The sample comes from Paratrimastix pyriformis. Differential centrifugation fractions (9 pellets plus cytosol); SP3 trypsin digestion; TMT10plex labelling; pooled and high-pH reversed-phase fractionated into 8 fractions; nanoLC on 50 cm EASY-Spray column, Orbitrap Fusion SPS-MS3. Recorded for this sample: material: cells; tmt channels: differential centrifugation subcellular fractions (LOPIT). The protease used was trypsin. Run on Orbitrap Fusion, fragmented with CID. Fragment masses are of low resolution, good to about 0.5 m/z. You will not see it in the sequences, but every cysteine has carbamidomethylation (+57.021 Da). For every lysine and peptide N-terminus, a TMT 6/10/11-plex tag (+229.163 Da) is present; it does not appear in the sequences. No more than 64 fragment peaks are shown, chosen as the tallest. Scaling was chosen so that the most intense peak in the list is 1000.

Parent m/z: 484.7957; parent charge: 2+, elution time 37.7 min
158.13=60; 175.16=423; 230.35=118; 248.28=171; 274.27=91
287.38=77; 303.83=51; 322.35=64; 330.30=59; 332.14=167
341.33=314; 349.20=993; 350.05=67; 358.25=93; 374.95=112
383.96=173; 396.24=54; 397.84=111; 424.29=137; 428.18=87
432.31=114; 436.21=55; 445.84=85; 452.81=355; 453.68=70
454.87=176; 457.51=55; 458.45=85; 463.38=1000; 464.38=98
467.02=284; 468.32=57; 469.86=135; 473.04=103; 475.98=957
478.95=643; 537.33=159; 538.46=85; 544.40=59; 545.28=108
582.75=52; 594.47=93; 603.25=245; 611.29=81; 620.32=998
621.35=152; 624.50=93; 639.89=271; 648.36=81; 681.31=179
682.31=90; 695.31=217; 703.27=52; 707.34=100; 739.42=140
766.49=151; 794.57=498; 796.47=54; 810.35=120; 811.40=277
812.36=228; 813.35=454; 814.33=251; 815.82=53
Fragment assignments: 475.98: parent-H2O++, 794.57: b(6), 175.16: y(1), 695.31: b(5), 537.33: b(3), 424.29: b(2), 432.31: y(4), 545.28: y(5), 594.47: b(4), 358.25: y(3)-NH3, 274.27: y(2), 287.38: b(1), 158.13: y(1)-NH3, 396.24: a(2)
Likeliest peptide: GHLGTVR
Match confidence: very likely
Also possible: GHLSGLR (long shot)
Different peptides fit this precursor.
Mods: only the fixed ones
Chemical formula: C39[13C]4H74N13[15N]O11
Calculated mass: 967.5766 Da
Precursor mass error: +0.3 ppm
Bond coverage: 6 of 6
Order taken from the database: none